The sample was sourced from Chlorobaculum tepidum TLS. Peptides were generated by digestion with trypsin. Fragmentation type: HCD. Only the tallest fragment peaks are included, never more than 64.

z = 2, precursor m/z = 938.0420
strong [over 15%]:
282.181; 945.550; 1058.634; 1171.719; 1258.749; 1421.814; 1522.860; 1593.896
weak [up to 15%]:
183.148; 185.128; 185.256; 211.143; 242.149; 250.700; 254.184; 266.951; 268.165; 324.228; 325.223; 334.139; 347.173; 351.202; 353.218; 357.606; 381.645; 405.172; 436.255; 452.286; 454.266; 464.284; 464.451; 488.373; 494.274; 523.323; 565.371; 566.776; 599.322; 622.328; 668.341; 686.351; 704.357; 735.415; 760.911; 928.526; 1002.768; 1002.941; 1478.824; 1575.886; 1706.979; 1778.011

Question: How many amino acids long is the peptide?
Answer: Its length is 17 residues.

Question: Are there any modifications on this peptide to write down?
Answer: The answer is no.

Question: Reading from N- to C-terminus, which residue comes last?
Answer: R = arginine.

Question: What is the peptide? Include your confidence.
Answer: PALATYSLLPIIQAFTR
Confidence: firm

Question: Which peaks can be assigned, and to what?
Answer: y4 = 494.274, y5 +Q = 622.328, y6 +I = 735.415, y8 +PI = 945.550, y9 +L = 1058.634, y10 +L = 1171.719, y11 +S = 1258.749, y12 +Y = 1421.814, y13 +T = 1522.860, y14 +A = 1593.896, y15 +L = 1706.979, y16 +A = 1778.011, b3 +PAL = 282.181, b4 +A = 353.218, b5 +T = 454.266, b7 +YS = 704.357, y8-NH3 = 928.526, y14-H2O = 1575.886, b5-H2O = 436.255, b6-H2O = 599.322, b7-H2O = 686.351, a3 = 254.184, a4 = 325.223, LP-CO internal = 183.148, AL internal = 185.128, LP internal = 211.143, IQ internal = 242.149, LLP internal = 324.228, QAF internal = 347.173, PIIQ internal = 452.286, PIIQA internal = 523.323

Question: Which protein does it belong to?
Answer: Isocitrate dehydrogenase [NADP] (icd, Q8KFH5), residues 16 to 32.

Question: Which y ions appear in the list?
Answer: y4, y5, y6, y8, y9, y10, y11, y12, y13, y14, y15 and y16.

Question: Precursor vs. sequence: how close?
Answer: The calculated m/z is 938.0406, so the error is +1.5 ppm.

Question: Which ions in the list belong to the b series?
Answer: b3, b4, b5 and b7.